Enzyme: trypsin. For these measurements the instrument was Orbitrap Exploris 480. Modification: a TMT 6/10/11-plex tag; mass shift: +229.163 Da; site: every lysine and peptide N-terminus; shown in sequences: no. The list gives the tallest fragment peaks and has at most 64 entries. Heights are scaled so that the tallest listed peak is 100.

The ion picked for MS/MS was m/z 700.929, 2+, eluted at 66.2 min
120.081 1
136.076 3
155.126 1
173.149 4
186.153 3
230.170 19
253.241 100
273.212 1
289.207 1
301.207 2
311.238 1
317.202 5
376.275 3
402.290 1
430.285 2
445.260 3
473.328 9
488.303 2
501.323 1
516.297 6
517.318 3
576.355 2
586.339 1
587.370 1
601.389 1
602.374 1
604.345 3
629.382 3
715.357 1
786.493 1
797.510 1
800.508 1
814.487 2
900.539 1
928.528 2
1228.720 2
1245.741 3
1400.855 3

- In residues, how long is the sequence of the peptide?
  It contains 9 residues.

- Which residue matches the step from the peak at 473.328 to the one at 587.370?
  They sit 114.042 apart, and that matches asparagine (N) (residue mass 114.043).

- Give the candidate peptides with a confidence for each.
  SLSSPLNPK, probability 99%

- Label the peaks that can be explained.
  376.275 = y1, 473.328 = y2, 587.370 = y3, 797.510 = y5, 317.202 = b1, 430.285 = b2, 517.318 = b3, 604.345 = b4, 814.487 = b6, 928.528 = b7, 586.339 = b4-H2O, 289.207 = a1, 402.290 = a2, 576.355 = a4, 786.493 = a6, 900.539 = a7, 1400.855 = p, 230.170 = intact tag

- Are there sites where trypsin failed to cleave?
  No missed sites.